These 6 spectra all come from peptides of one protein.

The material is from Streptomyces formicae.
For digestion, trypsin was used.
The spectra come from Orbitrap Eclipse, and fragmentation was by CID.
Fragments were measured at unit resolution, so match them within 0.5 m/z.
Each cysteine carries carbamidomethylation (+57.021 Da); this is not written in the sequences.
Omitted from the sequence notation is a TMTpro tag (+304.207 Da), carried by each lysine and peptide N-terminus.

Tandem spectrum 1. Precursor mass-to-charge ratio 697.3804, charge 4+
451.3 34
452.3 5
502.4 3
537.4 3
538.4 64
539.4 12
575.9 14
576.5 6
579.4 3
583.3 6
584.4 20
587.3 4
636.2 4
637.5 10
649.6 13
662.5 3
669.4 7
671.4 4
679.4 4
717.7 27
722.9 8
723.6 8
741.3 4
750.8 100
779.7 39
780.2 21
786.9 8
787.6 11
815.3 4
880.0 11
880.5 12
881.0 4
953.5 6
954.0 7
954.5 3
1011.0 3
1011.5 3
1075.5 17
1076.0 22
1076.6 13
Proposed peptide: LSLAPGHAVFFGAGEFDEVSK
How sure: firm
Alternative assignments: -
Peak identities:
451.3 34 y1+
452.3 5 y1+ M+1
502.4 3 unassigned
537.4 3 unassigned
538.4 64 y2+
539.4 12 y2+ M+1
575.9 14 b9++
576.5 6 unassigned
579.4 3 y7++
583.3 6 unassigned
584.4 20 unassigned
587.3 4 unassigned
636.2 4 unassigned
637.5 10 y3+
649.6 13 b10++
662.5 3 unassigned
669.4 7 unassigned
671.4 4 b4-H2O+
679.4 4 unassigned
717.7 27 unassigned
722.9 8 b11++
723.6 8 unassigned
741.3 4 unassigned
750.8 100 unassigned
779.7 39 unassigned
780.2 21 unassigned
786.9 8 b13++
787.6 11 unassigned
815.3 4 unassigned
880.0 11 unassigned
880.5 12 b15++
881.0 4 unassigned
953.5 6 b16++
954.0 7 unassigned
954.5 3 unassigned
1011.0 3 b17++
1011.5 3 unassigned
1075.5 17 b18++
1076.0 22 unassigned
1076.6 13 unassigned

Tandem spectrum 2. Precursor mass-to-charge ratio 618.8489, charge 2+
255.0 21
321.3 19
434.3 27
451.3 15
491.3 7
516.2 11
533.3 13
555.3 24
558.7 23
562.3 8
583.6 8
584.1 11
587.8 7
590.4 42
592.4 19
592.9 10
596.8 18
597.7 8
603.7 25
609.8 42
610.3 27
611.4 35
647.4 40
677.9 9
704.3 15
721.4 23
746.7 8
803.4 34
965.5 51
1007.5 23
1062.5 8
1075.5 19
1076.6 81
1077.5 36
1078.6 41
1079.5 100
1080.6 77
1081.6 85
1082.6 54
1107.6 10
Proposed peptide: EVTSPFPR
How sure: firm
Alternative assignments: -
Peak identities:
255.0 21 unassigned
321.3 19 unassigned
434.3 27 b1+
451.3 15 unassigned
491.3 7 unassigned
516.2 11 y4+
533.3 13 b2+
555.3 24 unassigned
558.7 23 unassigned
562.3 8 unassigned
583.6 8 unassigned
584.1 11 unassigned
587.8 7 unassigned
590.4 42 unassigned
592.4 19 unassigned
592.9 10 unassigned
596.8 18 unassigned
597.7 8 unassigned
603.7 25 unassigned
609.8 42 p-H2O++
610.3 27 unassigned
611.4 35 unassigned
647.4 40 unassigned
677.9 9 unassigned
704.3 15 y6+
721.4 23 b4+
746.7 8 unassigned
803.4 34 y7+
965.5 51 b6+
1007.5 23 unassigned
1062.5 8 b7+
1075.5 19 unassigned
1076.6 81 unassigned
1077.5 36 unassigned
1078.6 41 unassigned
1079.5 100 unassigned
1080.6 77 unassigned
1081.6 85 unassigned
1082.6 54 unassigned
1107.6 10 unassigned

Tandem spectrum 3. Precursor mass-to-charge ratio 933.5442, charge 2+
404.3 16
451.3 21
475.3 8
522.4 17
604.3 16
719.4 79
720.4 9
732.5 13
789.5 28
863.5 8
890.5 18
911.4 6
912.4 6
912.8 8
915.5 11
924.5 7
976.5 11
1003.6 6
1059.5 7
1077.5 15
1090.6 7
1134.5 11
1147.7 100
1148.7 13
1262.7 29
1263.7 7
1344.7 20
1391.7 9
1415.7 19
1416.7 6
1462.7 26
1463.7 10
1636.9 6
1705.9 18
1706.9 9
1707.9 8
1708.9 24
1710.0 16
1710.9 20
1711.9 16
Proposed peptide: VAEDGSLTGPIAK
How sure: firm
Alternative assignments: -
Peak identities:
404.3 16 b1+
451.3 21 y1+
475.3 8 b2+
522.4 17 y2+
604.3 16 b3+
719.4 79 b4+
720.4 9 b4+ M+1
732.5 13 y4+
789.5 28 y5+
863.5 8 b6+
890.5 18 y6+
911.4 6 unassigned
912.4 6 unassigned
912.8 8 unassigned
915.5 11 unassigned
924.5 7 p-H2O++
976.5 11 b7+
1003.6 6 y7+
1059.5 7 b8-H2O+
1077.5 15 b8+
1090.6 7 y8+
1134.5 11 b9+
1147.7 100 y9+
1148.7 13 y9+ M+1
1262.7 29 y10+
1263.7 7 y10+ M+1
1344.7 20 b11+
1391.7 9 y11+
1415.7 19 b12+
1416.7 6 b12+ M+1
1462.7 26 y12+
1463.7 10 y12+ M+1
1636.9 6 unassigned
1705.9 18 unassigned
1706.9 9 unassigned
1707.9 8 unassigned
1708.9 24 unassigned
1710.0 16 unassigned
1710.9 20 unassigned
1711.9 16 unassigned

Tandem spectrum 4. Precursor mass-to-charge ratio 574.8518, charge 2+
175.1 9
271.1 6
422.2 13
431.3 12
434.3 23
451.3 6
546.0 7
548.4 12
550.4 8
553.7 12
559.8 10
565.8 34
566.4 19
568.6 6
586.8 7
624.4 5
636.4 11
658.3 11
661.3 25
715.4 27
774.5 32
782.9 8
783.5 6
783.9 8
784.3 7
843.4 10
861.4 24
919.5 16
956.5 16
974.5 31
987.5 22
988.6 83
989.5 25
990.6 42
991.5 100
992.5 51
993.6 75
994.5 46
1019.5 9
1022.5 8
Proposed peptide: ELNISLR
How sure: firm
Alternative assignments: -
Peak identities:
175.1 9 y1+
271.1 6 y2-NH3+
422.2 13 unassigned
431.3 12 unassigned
434.3 23 b1+
451.3 6 unassigned
546.0 7 unassigned
548.4 12 unassigned
550.4 8 unassigned
553.7 12 unassigned
559.8 10 unassigned
565.8 34 p-H2O++
566.4 19 unassigned
568.6 6 unassigned
586.8 7 unassigned
624.4 5 unassigned
636.4 11 unassigned
658.3 11 unassigned
661.3 25 b3+
715.4 27 y6+
774.5 32 b4+
782.9 8 unassigned
783.5 6 unassigned
783.9 8 unassigned
784.3 7 unassigned
843.4 10 b5-H2O+
861.4 24 b5+
919.5 16 unassigned
956.5 16 b6-H2O+
974.5 31 b6+
987.5 22 unassigned
988.6 83 unassigned
989.5 25 unassigned
990.6 42 unassigned
991.5 100 unassigned
992.5 51 unassigned
993.6 75 unassigned
994.5 46 unassigned
1019.5 9 unassigned
1022.5 8 unassigned

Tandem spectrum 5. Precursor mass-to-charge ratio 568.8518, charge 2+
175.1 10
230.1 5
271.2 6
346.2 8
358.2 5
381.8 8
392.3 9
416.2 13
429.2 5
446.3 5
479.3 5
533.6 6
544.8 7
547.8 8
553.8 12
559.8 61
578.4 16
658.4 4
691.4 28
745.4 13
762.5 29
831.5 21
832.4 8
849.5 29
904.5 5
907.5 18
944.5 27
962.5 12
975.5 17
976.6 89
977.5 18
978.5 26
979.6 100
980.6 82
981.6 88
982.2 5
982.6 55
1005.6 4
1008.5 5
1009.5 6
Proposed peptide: SSVIASIR
How sure: firm
Alternative assignments: -
Peak identities:
175.1 10 y1+
230.1 5 unassigned
271.2 6 unassigned
346.2 8 unassigned
358.2 5 y3-NH3+
381.8 8 unassigned
392.3 9 b1+
416.2 13 unassigned
429.2 5 y4-NH3+
446.3 5 y4+
479.3 5 b2+
533.6 6 unassigned
544.8 7 unassigned
547.8 8 unassigned
553.8 12 unassigned
559.8 61 p-H2O++
578.4 16 b3+
658.4 4 y6+
691.4 28 b4+
745.4 13 y7+
762.5 29 b5+
831.5 21 b6-H2O+
832.4 8 b6-H2O+ M+1
849.5 29 b6+
904.5 5 unassigned
907.5 18 unassigned
944.5 27 b7-H2O+
962.5 12 b7+
975.5 17 unassigned
976.6 89 unassigned
977.5 18 unassigned
978.5 26 unassigned
979.6 100 unassigned
980.6 82 unassigned
981.6 88 unassigned
982.2 5 unassigned
982.6 55 unassigned
1005.6 4 unassigned
1008.5 5 unassigned
1009.5 6 unassigned

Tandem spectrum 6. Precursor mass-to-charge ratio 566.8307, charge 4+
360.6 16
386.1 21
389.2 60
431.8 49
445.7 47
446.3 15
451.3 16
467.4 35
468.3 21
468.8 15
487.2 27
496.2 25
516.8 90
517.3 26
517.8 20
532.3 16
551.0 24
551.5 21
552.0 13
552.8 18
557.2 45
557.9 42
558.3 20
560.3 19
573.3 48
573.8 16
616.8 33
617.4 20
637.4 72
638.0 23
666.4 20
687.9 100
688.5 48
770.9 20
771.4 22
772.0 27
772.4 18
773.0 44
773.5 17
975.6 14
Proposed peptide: DHYGITQLVARPGTK
How sure: firm
Alternative assignments: -
Peak identities:
360.6 16 unassigned
386.1 21 unassigned
389.2 60 b4++
431.8 49 y5++
445.7 47 b5++
446.3 15 unassigned
451.3 16 y1+
467.4 35 y6++
468.3 21 unassigned
468.8 15 unassigned
487.2 27 unassigned
496.2 25 b6++
516.8 90 y7++
517.3 26 unassigned
517.8 20 unassigned
532.3 16 unassigned
551.0 24 unassigned
551.5 21 b7-H2O++
552.0 13 unassigned
552.8 18 b12+++
557.2 45 b2+
557.9 42 unassigned
558.3 20 unassigned
560.3 19 b7++
573.3 48 y8++
573.8 16 unassigned
616.8 33 b8++
617.4 20 unassigned
637.4 72 y9++
638.0 23 unassigned
666.4 20 b9++
687.9 100 y10++
688.5 48 unassigned
770.9 20 b11-H2O++
771.4 22 unassigned
772.0 27 unassigned
772.4 18 unassigned
773.0 44 y12++
773.5 17 unassigned
975.6 14 unassigned

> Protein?
Aspartate--tRNA ligase (aspS, A0A291QBJ1).

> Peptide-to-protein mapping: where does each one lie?
DHYGITQLVARPGTK (43-57), SSVIASIR (146-153), EVTSPFPR (269-276), VAEDGSLTGPIAK (355-367), LSLAPGHAVFFGAGEFDEVSK (381-401), ELNISLR (576-582).

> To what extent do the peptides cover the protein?
Coverage = 72/592 residues = 12%.